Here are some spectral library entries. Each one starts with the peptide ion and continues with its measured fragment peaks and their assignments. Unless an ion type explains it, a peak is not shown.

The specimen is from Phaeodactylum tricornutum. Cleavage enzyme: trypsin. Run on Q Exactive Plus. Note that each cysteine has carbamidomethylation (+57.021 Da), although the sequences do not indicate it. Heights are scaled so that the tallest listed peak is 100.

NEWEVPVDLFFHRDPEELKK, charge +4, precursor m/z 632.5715
197.1271		29 "internal VP"
201.1221		59 "internal EV-CO"
216.0972		100 "a2"
226.0809		45 "b2-H2O"
229.1165		18 "internal EV"
233.1634		18 "internal LF-CO"
242.1848		14 "internal LK"
244.0908		65 "b2"
261.1573		12 "internal LF"
275.2059		29 "y2"
288.1329		29 "internal EW-CO"
298.1164		16 "internal EW-H2O"
312.1531		65 "internal PVD"
316.1270		78 "internal EW"
356.1425		17 "internal PEE"
388.2893		20 "y3"
415.1941		13 "internal WEV"
425.2367		17 "internal EVPV"
430.1699		29 "b3"
469.2271		14 "internal PEEL"
559.2101		22 "b4"
576.3075		12 "y9^2"
623.9965		43 "y15^3"
649.8428		21 "y10^2"
658.2793		13 "b5"
723.3762		26 "y11^2"
743.4277		73 "y6"
779.9138		25 "y12^2"
780.4176		26 "y12^2 iso1"
837.4304		61 "y13^2"
886.9669		27 "y14^2"
935.4918		80 "y15^2"
Reliability: near certain